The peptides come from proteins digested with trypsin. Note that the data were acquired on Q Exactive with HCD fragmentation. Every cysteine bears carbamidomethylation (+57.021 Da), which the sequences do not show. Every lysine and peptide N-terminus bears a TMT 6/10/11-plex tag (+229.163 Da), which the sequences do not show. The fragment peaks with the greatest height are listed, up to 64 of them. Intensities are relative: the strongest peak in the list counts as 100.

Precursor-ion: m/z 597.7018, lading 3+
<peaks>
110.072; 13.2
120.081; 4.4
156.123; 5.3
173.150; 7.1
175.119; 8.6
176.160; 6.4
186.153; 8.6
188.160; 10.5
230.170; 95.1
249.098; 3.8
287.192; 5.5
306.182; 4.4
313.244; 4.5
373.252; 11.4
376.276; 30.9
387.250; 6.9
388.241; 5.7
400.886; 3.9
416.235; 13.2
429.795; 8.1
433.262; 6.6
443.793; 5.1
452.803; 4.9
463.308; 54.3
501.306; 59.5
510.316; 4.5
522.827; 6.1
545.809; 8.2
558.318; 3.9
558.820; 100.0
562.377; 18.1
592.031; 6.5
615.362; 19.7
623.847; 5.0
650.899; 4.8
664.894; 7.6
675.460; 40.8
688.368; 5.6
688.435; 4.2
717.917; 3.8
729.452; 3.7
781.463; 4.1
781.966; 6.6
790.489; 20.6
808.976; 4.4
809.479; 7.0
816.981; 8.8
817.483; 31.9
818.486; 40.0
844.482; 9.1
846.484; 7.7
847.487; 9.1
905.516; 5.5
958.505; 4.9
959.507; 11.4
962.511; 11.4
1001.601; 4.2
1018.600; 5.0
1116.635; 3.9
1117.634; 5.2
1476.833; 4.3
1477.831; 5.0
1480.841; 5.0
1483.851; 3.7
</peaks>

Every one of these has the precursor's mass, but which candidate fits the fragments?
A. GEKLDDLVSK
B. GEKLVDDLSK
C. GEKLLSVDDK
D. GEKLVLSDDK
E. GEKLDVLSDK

A: GEKLDDLVSK. Count the b and y ions that match: 18 for A, 10 for B, 9 for C, 9 for D and 12 for E.

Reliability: 99%
Interpreted peaks: whole tag at 230.170; b1 at 287.192; y1 at 376.276; b3²⁺ at 387.250; a2 at 388.241; b2 at 416.235; b4²⁺ at 443.793; y2 at 463.308; b5²⁺ at 501.306; b6²⁺ at 558.820; y3 at 562.377; b7²⁺ at 615.362; b8²⁺ at 664.894; y4 at 675.460; y8²⁺ at 688.435; y5 at 790.489; y6 at 905.516; b5 at 1001.601; y7 at 1018.600; b6 at 1116.635; b6 isotope at 1117.634